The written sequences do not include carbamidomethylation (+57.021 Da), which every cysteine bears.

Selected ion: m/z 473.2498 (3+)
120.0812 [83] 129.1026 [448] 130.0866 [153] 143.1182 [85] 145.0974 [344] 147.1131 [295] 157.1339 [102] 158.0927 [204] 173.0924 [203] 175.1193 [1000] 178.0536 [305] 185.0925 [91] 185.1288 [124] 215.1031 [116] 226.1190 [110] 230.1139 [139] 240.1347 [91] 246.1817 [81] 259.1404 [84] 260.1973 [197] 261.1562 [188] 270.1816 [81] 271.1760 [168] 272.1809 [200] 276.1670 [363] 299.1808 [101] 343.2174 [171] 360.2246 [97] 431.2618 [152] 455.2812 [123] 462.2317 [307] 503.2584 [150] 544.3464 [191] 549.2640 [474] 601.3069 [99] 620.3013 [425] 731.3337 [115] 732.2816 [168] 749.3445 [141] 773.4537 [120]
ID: QKLAEVEASGETR - confident, 99%
Modified residues: none | Chemical formula: C58H100N18O23 | Theoretical neutral mass: 1416.7209 Da | Intensity explained: 40% | Bond coverage: 6 of 12 | Protein: Ciliary rootlet coiled-coil protein 2 (Crocc2, F6XLV1) | Position in protein: 1240-1252
Annotation: 158.0927 (y1-NH3) | 175.1193 (y1) | 240.1347 (b2-NH3) | 259.1404 (y2-NH3) | 276.1670 (y2) | 462.2317 (y4) | 549.2640 (y5) | 620.3013 (y6) | 731.3337 (y7-H2O) | 749.3445 (y7)
Likely interfering peptide: TATQLAVNK (2+, m/z 473.27): 147.1131 (y1) | 173.0924 (b2) | 261.1562 (y2) | 360.2246 (y3) | 431.2618 (y4) | 544.3464 (y5) | 773.4537 (y7)

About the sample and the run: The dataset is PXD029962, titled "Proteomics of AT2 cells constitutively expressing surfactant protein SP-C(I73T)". Sample: Mus musculus. Conditions of this sample: strain: C57BL/6J; material: isolated lung alveolar type 2 cells; genotype: wild type (WT/CreERT). The protein sample was treated with trypsin for digestion. How were the spectra acquired? On Q Exactive HF, using HCD.